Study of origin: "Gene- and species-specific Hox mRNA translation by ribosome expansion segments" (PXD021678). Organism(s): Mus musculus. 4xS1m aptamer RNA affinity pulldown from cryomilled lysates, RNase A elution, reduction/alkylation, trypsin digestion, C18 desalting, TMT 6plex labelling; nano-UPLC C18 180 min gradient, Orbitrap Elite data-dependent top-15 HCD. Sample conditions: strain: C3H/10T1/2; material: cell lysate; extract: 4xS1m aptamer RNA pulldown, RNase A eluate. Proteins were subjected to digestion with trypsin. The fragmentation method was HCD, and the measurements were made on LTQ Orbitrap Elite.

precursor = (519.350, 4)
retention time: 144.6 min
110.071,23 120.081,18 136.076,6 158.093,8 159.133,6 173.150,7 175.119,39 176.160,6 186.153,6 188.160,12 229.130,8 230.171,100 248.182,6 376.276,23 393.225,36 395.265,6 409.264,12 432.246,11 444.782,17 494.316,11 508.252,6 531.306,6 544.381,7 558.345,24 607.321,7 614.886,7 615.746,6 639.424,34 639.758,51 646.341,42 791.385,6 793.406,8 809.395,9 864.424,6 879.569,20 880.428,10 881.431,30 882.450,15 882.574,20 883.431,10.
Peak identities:
230.171  whole tag
558.345  b6^2+
376.276  y1
444.782  b4^2+
409.264  b3^2+
494.316  b5^2+
614.886  b7^2+
544.381  y5^2+
Proposed peptide: [TMT6plex]-TK[TMT6plex]EAVQLLK[TMT6plex]K[TMT6plex] 0.90
Mods: a TMT 6/10/11-plex tag on the N-terminus, a TMT 6/10/11-plex tag on K2, a TMT 6/10/11-plex tag on K9 and a TMT 6/10/11-plex tag on K10
Molecular formula: C84[13C]16H176N18[15N]4O23
Monoisotopic mass: 2073.3697 Da
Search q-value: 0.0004
Source protein: Large ribosomal subunit protein uL4 (Rpl4, Q9D8E6)
Protein positions: 164-173
Precursor neutral mass: 2073.371 Da
Stretches of unproven order: T1-E3, L8-K9